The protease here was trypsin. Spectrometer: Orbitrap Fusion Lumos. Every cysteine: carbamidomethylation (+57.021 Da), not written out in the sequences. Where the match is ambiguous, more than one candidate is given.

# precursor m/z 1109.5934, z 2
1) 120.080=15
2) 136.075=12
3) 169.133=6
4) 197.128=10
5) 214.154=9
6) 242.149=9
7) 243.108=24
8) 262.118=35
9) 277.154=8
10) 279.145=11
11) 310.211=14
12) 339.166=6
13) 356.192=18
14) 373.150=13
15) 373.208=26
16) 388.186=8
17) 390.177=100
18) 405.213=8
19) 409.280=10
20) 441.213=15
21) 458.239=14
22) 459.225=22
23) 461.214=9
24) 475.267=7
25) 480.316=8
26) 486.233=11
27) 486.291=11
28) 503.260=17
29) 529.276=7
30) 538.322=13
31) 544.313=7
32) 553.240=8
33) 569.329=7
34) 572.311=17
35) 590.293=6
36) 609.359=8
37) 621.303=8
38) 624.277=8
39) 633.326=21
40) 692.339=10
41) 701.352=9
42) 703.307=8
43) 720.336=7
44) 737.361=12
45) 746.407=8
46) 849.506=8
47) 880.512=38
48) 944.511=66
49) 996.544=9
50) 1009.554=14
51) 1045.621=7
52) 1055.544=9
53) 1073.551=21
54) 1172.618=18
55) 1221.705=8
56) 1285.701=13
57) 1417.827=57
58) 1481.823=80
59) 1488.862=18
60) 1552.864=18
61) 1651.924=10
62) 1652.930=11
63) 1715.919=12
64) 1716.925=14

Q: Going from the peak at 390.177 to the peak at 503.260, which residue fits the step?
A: Spacing 113.083 -> leucine or isoleucine (L/I), residue mass 113.084.

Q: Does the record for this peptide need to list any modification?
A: Yes, report oxidation on M15.

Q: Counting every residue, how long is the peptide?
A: Residues: 19.

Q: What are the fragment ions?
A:
- 373.208: y3+
- 486.291: y4+
- 633.326: y5+
- 746.407: y6+
- 944.511: y8+
- 1073.551: y9+
- 1172.618: y10+
- 1285.701: y11+
- 1481.823: y13+
- 1552.864: y14+
- 1715.919: y15+
- 262.118: b2+
- 390.177: b3+
- 503.260: b4+
- 737.361: b6+
- 569.329: y5-CH4SO+
- 880.512: y8-CH4SO+
- 1009.554: y9-CH4SO+
- 1055.544: y9-H2O+
- 1221.705: y11-CH4SO+
- 1417.827: y13-CH4SO+
- 1488.862: y14-CH4SO+
- 1651.924: y15-CH4SO+
- 373.150: b3-NH3+
- 486.233: b4-NH3+
- 720.336: b6-NH3+
- 475.267: a4+
- 169.133: PV-CO internal
- 197.128: PV internal
- 214.154: QI-CO internal
- 242.149: QI internal
- 243.108: NQ internal
- 277.154: IY internal
- 310.211: PVL internal
- 356.192: NQI internal
- 405.213: QIY internal
- 409.280: PVLV internal
- 459.225: PTIM(+15.99) internal
- 538.322: PVLVE internal
- 572.311: PTIM(+15.99)L internal
- 120.080: imm. F
- 136.075: imm. Y
- 1652.930: y15-CH4SO+ 13C
- 1716.925: y15+ 13C

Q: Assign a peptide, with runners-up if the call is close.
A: FNQIYAPVLVEPTIM(+15.99)LPEK
Match probability: 0.99
Other possibilities: none close

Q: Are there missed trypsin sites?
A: Missed cleavages: none.

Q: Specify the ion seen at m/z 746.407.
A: The ion observed at m/z 746.407 is y6+. It represents the last 6 residues (IMLPEK), charge 1+.